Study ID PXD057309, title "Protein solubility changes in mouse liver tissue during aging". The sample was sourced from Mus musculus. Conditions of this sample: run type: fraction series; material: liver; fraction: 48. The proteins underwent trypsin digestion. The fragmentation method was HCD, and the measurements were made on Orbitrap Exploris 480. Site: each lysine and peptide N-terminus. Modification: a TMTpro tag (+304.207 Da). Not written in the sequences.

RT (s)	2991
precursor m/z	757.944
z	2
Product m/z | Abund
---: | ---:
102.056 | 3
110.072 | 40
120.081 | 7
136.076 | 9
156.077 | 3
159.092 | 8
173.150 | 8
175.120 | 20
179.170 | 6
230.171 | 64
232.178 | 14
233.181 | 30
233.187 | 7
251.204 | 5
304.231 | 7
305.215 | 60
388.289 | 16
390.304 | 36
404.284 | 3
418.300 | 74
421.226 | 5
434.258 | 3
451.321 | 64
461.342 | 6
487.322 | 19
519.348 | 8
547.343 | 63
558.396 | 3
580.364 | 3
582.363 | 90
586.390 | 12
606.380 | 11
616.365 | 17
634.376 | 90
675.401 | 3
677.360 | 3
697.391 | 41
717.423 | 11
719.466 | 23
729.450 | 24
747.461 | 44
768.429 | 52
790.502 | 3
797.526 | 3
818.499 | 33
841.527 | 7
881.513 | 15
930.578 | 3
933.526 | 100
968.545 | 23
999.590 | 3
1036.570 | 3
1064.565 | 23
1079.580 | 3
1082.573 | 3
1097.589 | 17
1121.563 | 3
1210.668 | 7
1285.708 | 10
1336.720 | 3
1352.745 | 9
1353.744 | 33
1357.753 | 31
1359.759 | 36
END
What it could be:
  LESIADMK (almost certain)
Mods: only the fixed ones
Calculated monoisotopic mass: 1513.8671 Da
Explained intensity: 66%
Protein: Vacuolar protein sorting-associated protein 45 (Vps45, P97390)
Residues: 305-312
Taxon: Mus musculus
Precursor neutral mass: 1513.873 Da
Order not fixed by the main ion series: none
Peak assignments: 451.321: y1; 582.363: y2; 697.391: y3; 768.429: y4; 881.513: y5; 968.545: y6; 1097.589: y7; 418.300: b1; 547.343: b2; 634.376: b3; 747.461: b4; 818.499: b5; 933.526: b6; 1064.565: b7; 1079.580: y7-H2O; 616.365: b3-H2O; 729.450: b4-H2O; 390.304: a1; 519.348: a2; 606.380: a3; 719.466: a4; 790.502: a5; 1036.570: a7; 102.056: Imm-E; 305.215: cleaved tag